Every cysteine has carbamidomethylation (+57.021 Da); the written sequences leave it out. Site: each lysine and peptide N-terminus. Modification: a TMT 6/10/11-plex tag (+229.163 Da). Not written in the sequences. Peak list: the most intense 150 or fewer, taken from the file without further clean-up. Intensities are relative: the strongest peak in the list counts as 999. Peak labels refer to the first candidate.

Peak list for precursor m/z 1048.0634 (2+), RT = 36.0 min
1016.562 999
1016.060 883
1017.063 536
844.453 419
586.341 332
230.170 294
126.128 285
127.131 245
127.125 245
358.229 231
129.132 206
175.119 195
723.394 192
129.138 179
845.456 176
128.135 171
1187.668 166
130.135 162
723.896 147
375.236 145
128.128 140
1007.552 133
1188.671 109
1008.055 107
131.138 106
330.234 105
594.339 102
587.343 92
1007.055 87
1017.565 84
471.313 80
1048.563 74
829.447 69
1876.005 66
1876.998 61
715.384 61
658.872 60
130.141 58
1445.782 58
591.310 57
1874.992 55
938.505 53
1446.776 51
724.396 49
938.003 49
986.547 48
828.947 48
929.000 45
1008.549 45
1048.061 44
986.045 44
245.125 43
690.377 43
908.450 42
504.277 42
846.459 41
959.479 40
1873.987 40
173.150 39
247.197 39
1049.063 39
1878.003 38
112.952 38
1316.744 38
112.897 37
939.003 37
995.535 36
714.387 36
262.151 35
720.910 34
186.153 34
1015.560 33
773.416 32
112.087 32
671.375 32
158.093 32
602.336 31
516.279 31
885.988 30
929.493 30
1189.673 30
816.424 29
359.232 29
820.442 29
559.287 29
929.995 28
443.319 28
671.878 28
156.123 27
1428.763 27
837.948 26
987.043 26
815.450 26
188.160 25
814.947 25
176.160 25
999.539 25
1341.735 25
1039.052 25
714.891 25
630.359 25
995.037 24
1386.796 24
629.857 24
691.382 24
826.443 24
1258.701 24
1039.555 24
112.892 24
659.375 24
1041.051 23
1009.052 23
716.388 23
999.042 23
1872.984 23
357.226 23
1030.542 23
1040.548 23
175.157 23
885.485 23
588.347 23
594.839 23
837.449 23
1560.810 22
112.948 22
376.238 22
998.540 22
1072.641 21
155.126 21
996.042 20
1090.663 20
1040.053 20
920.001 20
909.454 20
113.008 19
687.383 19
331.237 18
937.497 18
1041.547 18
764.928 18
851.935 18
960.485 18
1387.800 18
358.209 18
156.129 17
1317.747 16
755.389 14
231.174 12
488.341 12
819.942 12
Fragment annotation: 1016.562 -> precursor-CH4SO 2+ iso1 | 1016.060 -> precursor-CH4SO 2+ | 1017.063 -> precursor-CH4SO 2+ iso2 | 844.453 -> y8-CH4SO | 586.341 -> b3 | 230.170 -> cleaved tag | 126.128 -> tag reporter | 127.131 -> tag reporter | 127.125 -> tag reporter | 358.229 -> b1 | 129.132 -> tag reporter | 175.119 -> y1 | 723.394 -> y11-CH4SO 2+ | 129.138 -> tag reporter | 845.456 -> y8-CH4SO iso1 | 128.135 -> tag reporter | 1187.668 -> b6 | 130.135 -> tag reporter | 723.896 -> y11-CH4SO 2+ iso1 | 375.236 -> y3 | 128.128 -> tag reporter | 1188.671 -> b6 iso1 | 131.138 -> tag reporter | 330.234 -> a1 | 587.343 -> b3 iso1 | 1017.565 -> precursor-CH4SO 2+ iso3 | 471.313 -> b2 | 1048.563 -> precursor 2+ iso1 | 715.384 -> b4 | 130.141 -> tag reporter | 1445.782 -> y11-CH4SO | 591.310 -> y5 | 1446.776 -> y11-CH4SO iso1 | 724.396 -> y11-CH4SO 2+ iso2 | 1048.061 -> precursor 2+ | 245.125 -> y2-NH3 | 690.377 -> y6 | 908.450 -> y8 | 504.277 -> y4 | 846.459 -> y8-CH4SO iso2 | 959.479 -> y9-CH4SO | 1049.063 -> precursor 2+ iso2 | 1316.744 -> y10-CH4SO | 262.151 -> y2 | 773.416 -> y7-CH4SO | 112.087 -> imm R-NH3 | 158.093 -> y1-NH3 | 602.336 -> int. DEK | 1189.673 -> b6 iso2 | 359.232 -> b1 iso1 | 443.319 -> a2 | 1341.735 -> b8-CH4SO | 1039.052 -> precursor-H2O 2+ | 630.359 -> b7 2+ iso1 | 629.857 -> b7 2+ | 691.382 -> y6 iso1 | 1258.701 -> b7 | 1039.555 -> precursor-H2O 2+ iso1 | 716.388 -> b4 iso1 | 357.226 -> y3-H2O | 1040.548 -> precursor-H2O 2+ iso3 | 588.347 -> b3 iso2 | 1560.810 -> y12-CH4SO | 376.238 -> y3 iso1 | 1072.641 -> b5 | 1040.053 -> precursor-H2O 2+ iso2 | 909.454 -> y8 iso1 | 687.383 -> a4 | 331.237 -> a1 iso1 | 851.935 -> b11-H2O 2+ | 960.485 -> y9-CH4SO iso1 | 358.209 -> y3-NH3 | 1317.747 -> y10-CH4SO iso1 | 755.389 -> y11 2+ | 231.174 -> cleaved tag iso1
Peptide candidates:
1) QLDEKDAM(+15.99)VSQ(+0.98)LSR (prob. 0.99)
Elemental formula: C82[13C]8H153N21[15N]2O31S | Theoretical neutral mass: 2094.1033 Da | Share of listed intensity explained: 76% | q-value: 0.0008 | Protein: Myosin-4 (Myh4, Q5SX39) | Residues: 1294-1307 | Neutral mass: 2094.112 Da

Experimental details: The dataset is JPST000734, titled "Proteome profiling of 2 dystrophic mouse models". organism=Mus musculus. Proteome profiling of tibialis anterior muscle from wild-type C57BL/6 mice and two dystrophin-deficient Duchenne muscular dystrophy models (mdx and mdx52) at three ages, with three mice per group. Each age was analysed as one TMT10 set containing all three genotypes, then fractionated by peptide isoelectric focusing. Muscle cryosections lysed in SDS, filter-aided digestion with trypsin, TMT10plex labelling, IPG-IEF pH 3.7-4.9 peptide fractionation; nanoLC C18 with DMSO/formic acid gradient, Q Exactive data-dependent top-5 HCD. Experimental condition: strain: C57BL/6 background; material: tibialis anterior muscle; health: mixed: healthy and Duchenne muscular dystrophy models; time: 16 weeks of age; multiplexed genotypes: wild type, mdx, mdx52 (3 mice each); fraction: IEF fraction 35. Proteins were digested with trypsin. The instrument in this experiment was Q Exactive; ions were fragmented by HCD.